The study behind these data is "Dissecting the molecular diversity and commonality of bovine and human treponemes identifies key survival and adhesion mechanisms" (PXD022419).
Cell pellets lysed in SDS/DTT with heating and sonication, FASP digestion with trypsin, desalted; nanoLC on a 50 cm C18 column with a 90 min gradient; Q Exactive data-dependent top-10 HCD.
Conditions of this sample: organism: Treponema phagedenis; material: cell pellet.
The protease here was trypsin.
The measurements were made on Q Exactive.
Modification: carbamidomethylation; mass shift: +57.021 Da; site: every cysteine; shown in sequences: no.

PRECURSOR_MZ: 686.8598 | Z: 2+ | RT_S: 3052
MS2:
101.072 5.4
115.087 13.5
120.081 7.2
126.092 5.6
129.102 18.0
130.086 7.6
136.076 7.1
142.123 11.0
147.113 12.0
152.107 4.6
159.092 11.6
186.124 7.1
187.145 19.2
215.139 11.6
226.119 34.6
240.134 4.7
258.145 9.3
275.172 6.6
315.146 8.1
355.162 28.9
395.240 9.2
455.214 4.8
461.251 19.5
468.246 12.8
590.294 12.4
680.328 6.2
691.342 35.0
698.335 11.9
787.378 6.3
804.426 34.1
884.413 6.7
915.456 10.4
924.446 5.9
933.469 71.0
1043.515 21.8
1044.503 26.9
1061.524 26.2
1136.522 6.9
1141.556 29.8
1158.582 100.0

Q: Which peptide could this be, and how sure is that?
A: LTPQELTEWQK, probability 99%

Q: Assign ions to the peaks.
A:
- immonium Q, 101.072
- y1-H2O, 129.102
- y1-NH3, 130.086
- y1, 147.113
- immonium W, 159.092
- a2, 187.145
- b2, 215.139
- internal PQ, 226.119
- y2-NH3, 258.145
- y2, 275.172
- internal WQ, 315.146
- internal PQE, 355.162
- y3, 461.251
- internal PQEL, 468.246
- y4, 590.294
- y5, 691.342
- internal PQELTE, 698.335
- y6, 804.426
- y7-H2O, 915.456
- y7, 933.469
- y8-H2O, 1043.515
- y8-NH3, 1044.503
- y8, 1061.524
- y9-NH3, 1141.556
- y9, 1158.582

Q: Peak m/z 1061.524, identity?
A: Peak m/z 1061.524 -> y8: the last 8 residues (QELTEWQK), charge 1+.

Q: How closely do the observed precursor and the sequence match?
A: Theory gives m/z 686.8590; the error is then +1.2 ppm.

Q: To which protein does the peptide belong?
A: TRAP transporter substrate-binding protein DctP (FUT82_07170, A0AAE6ITT1, Treponema phagedenis), residues 300 to 310 (other genes whose proteins hold it: 1).